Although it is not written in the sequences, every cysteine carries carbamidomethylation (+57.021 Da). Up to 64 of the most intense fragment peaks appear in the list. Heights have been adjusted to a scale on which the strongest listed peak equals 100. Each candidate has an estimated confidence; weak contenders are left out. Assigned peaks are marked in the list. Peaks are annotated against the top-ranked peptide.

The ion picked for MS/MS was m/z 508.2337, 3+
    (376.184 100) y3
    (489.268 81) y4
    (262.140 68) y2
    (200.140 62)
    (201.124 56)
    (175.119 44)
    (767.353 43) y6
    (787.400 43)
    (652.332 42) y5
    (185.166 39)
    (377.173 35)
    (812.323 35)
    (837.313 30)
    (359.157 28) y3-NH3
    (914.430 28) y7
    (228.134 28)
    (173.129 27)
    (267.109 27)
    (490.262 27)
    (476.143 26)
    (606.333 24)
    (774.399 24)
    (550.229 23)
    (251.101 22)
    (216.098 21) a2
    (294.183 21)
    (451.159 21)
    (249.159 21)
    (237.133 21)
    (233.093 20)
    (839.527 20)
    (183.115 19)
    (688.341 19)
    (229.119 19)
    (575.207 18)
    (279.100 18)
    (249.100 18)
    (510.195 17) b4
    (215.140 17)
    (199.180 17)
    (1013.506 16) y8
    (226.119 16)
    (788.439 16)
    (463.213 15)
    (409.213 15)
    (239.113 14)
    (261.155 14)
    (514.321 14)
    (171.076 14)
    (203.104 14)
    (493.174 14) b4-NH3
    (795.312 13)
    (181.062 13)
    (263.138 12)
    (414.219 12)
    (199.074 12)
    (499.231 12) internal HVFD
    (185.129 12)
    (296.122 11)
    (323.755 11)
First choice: NEEHVFDYINDK
Match probability: 99%
Theoretical neutral mass: 1521.6736 Da
Error: +3.7 ppm
Explained intensity: 31%
Bonds covered: 7 of 11
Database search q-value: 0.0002

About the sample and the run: Experimental condition: organism: Plasmodium falciparum; strain: NF54; extract: streptavidin pull-down of biotinylated proteins; method: nanoLC-MS/MS Orbitrap Exploris 480 DDA positive mode. Digest: trypsin. The spectra were recorded with HCD fragmentation.